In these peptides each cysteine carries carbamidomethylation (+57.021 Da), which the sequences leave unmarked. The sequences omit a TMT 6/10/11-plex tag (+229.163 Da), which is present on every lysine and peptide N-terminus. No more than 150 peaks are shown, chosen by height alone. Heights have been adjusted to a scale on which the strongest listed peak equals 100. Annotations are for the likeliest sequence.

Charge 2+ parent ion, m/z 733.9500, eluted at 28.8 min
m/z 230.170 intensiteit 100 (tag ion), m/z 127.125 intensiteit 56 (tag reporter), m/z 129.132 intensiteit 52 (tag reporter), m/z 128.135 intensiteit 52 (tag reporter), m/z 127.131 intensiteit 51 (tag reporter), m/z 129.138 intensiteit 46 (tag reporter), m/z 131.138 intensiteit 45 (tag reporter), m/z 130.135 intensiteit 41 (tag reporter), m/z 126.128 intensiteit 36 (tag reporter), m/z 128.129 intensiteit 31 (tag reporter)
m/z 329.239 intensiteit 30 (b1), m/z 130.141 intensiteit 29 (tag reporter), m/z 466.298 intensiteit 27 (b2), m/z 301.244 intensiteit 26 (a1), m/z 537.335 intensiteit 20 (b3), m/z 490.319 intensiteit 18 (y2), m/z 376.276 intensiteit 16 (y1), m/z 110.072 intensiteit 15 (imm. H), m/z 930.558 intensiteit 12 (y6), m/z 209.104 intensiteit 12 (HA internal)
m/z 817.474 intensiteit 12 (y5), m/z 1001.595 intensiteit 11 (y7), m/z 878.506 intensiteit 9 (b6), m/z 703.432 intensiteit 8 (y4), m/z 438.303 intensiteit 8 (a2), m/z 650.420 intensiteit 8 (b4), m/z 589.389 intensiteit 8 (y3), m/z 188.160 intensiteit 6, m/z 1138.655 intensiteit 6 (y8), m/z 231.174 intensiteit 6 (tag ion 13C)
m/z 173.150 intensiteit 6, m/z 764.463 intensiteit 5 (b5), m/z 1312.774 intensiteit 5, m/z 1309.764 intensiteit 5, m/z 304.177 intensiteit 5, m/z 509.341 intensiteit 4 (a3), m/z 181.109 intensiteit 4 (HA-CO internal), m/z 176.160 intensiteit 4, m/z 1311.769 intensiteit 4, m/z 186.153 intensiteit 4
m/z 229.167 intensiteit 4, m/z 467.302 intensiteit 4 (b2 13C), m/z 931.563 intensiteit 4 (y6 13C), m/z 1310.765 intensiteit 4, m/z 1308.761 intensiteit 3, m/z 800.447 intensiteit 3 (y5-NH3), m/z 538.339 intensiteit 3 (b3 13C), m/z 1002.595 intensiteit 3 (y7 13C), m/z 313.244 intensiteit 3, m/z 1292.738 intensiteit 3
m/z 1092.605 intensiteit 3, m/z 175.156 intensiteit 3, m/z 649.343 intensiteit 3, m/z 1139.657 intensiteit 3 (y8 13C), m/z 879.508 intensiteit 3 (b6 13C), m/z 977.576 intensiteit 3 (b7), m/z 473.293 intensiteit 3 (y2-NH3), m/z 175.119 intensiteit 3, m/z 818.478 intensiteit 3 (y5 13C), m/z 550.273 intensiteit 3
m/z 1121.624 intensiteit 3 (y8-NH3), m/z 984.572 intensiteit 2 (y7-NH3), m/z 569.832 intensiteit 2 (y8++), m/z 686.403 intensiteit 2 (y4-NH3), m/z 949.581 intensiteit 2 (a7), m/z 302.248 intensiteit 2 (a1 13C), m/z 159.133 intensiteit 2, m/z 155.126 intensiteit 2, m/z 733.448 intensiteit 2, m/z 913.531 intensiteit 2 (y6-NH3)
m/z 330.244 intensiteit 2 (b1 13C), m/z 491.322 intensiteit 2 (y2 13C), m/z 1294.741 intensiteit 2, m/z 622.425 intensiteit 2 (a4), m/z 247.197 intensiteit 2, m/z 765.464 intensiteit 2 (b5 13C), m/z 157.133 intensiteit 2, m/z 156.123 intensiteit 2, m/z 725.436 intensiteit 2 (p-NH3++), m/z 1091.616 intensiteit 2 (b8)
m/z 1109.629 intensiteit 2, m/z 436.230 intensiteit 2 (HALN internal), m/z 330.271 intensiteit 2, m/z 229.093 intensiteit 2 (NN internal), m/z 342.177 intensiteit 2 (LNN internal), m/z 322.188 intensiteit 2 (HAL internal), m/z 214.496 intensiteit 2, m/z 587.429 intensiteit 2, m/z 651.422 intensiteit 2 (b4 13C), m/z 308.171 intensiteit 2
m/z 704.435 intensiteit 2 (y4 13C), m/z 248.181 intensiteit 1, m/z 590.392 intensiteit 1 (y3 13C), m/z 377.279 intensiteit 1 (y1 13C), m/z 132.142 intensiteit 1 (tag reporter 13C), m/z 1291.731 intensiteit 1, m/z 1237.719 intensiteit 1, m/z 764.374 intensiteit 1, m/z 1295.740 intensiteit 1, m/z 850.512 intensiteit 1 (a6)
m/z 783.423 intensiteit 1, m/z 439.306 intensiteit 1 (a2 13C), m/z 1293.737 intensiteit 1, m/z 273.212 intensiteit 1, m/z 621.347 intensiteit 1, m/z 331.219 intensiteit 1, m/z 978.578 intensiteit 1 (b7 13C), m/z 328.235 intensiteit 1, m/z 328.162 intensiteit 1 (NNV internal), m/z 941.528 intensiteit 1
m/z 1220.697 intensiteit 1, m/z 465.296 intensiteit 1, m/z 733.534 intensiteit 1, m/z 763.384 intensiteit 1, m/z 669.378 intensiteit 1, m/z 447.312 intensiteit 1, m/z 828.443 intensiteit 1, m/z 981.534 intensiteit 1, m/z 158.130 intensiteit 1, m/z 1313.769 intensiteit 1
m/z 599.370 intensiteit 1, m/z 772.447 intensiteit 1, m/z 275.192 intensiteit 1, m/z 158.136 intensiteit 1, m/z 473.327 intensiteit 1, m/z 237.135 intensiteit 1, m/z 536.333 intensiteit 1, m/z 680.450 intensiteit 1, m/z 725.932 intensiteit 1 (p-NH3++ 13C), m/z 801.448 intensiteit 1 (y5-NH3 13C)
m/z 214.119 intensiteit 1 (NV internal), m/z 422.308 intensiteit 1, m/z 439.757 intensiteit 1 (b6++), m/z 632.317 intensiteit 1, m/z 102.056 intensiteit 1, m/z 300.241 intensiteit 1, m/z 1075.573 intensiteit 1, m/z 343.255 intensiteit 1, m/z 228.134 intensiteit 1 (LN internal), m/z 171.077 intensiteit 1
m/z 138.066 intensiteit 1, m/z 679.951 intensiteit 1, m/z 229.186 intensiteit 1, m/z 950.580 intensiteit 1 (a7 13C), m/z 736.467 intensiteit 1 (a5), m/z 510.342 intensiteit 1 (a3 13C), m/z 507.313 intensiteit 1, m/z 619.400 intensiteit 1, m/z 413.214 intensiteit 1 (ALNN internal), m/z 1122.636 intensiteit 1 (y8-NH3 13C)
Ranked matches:
- VHALNNVNK, probability 0.99
PTMs: only the fixed ones
Calculated mass: 1465.8771 Da
Bonds covered: 8 of 8
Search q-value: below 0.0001
Observed mass: 1465.885 Da
Stretches of unproven order: none

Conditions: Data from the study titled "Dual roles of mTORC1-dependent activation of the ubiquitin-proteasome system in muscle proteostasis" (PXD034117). Sample species: Mus musculus. Recorded for this sample: material: skeletal muscle. Proteins were cut into peptides with trypsin. Recorded on Q Exactive HF.